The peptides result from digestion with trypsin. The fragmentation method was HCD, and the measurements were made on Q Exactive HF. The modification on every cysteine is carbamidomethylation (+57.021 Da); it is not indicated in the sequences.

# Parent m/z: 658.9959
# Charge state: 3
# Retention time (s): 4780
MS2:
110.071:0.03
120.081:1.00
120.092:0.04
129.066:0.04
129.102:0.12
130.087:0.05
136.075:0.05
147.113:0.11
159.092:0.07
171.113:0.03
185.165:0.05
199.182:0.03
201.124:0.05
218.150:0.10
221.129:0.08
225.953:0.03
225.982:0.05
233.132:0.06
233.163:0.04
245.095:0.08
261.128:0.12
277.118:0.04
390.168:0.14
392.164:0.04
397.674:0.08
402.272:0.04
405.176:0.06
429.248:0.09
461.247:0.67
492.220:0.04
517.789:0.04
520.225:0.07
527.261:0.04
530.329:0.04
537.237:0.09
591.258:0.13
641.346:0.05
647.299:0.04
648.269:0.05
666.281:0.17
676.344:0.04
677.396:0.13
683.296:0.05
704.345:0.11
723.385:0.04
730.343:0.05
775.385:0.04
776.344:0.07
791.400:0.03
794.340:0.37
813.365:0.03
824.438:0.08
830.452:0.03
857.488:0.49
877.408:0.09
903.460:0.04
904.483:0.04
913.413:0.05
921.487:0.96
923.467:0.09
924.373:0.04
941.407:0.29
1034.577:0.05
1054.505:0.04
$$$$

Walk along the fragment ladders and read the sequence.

The precursor's neutral mass is 1973.966 Da, given m/z 658.9959 and charge 3+.

y ions, from the C-terminus, starting at water plus a proton (19.018):
y1 147.113: +128.095 = K
y2 218.150: +71.037 = A
y4 402.272: +184.122 = tentatively A + L/I, order unknown
y5 530.329: +128.057 = Q
y6 677.396: +147.067 = F
y7 824.438: +147.042 = M(+15.99)
y8 921.487: +97.049 = P
y9 1034.577: +113.090 = L/I
Going from the last y ion to the whole peptide (MH+): 940.40 = a stretch that the mass alone does not identify

The b series is read from the N-terminus and starts from a proton (1.007):
b2 261.128: +260.121 = tentatively L/I + M(+15.99), or P + Y, order unknown
b3 390.168: +129.040 = E
b4 537.237: +147.069 = F
b5 666.281: +129.044 = E
b6 794.340: +128.059 = Q
b7 941.407: +147.067 = F

Putting the steps together: <260.121>EFEQFLPM[Oxidation]FQ<184.122>AK. This is not a full sequence. I and L are not distinguished.

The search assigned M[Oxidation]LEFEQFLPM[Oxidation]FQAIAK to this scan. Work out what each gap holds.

M[Oxidation]L weighs 260.119, for the gap of 260.121.
AI weighs 184.121, for the gap of 184.122.
The whole peptide comes to 1973.963 Da, against 1973.966 measured.

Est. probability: 99%
Peak identities: {"imm. F": 120.081, "y1-18": 129.102, "y1-17": 130.087, "y1": 147.113, "y2-17": 201.124, "y2": 218.150, "a2": 233.132, "PM[Oxidation] internal": 245.095, "b2": 261.128, "EF internal": 277.118, "b3": 390.168, "PM[Oxidation]F internal": 392.164, "y4": 402.272, "FEQ internal": 405.176, "y8-64(2+)": 429.248, "y8(2+)": 461.247, "y9(2+)": 517.789, "PM[Oxidation]FQ internal": 520.225, "y5": 530.329, "b4": 537.237, "PM[Oxidation]FQA internal": 591.258, "b5-18": 648.269, "b5": 666.281, "y6": 677.396, "PM[Oxidation]FQAI internal": 704.345, "b6-64": 730.343, "b6": 794.340, "y7": 824.438, "y8-64": 857.488, "b7-64": 877.408, "a7": 913.413, "y8": 921.487, "b7-17": 924.373, "b7": 941.407, "y9": 1034.577}